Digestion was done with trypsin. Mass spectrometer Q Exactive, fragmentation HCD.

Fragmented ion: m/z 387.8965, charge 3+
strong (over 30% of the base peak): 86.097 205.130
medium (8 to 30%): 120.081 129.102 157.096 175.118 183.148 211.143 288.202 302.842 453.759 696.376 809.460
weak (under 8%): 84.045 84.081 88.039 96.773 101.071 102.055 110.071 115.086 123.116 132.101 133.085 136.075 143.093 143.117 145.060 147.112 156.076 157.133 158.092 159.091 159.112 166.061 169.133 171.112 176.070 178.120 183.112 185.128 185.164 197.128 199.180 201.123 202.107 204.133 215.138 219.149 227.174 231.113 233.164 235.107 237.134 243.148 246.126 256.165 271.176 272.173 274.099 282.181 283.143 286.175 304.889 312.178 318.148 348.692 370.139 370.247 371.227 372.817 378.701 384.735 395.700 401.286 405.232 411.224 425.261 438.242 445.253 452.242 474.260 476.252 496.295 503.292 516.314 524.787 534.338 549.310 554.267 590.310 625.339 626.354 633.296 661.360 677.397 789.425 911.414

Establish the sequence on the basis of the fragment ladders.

The 3+ precursor at m/z 387.8965 corresponds to a neutral mass of 1160.668 Da.

From the C-terminus, the y series, with water plus one proton (19.018) as its origin:
y1 175.118: +156.100 = R
y2 312.178: +137.060 = H
y3 425.261: +113.083 = L/I
y4 496.295: +71.034 = A
y5 625.339: +129.044 = E
y6 696.376: +71.037 = A
y7 809.460: +113.084 = L/I
MH+ exceeds the last y ion by 352.21, corresponding to an unresolved gap

In the b series, reading runs from the N-terminus and begins at a proton (1.007):
b ion 157.096: +156.089 = a gap (could be R, or G + V, in either order)
b ion 256.165: +99.069 = V

Joining the ladders at b 256.165 and y 809.460: 97.06 = P

Combined: [156.089]VPLAEALHR. These steps give only the mass of each gap. I and L are not distinguished.

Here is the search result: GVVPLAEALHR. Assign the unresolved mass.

GV accounts for the 156.089 gap (calc. 156.090).
Calculated mass 1160.667 Da; observed 1160.668 Da.

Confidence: near certain
Identified fragments:
- 86.097: imm(L/I)
- 696.376: y_6
- 129.102: a_2
- 453.759: y_8++
- 175.118: y_1
- 157.096: b_2
- 302.842: y_8+++
- 809.460: y_7
- 625.339: y_5
- 496.295: y_4
- 102.055: imm(E)
- 110.071: imm(H)
- 84.045: imm(E-H2O)
- 282.181: internal PLA
- 312.178: y_2
- 256.165: b_3
- 348.692: y_6++
- 503.292: y_9++
- 405.232: y_7++
- 425.261: y_3
- 158.092: y_1-NH3
- 411.224: internal PLAE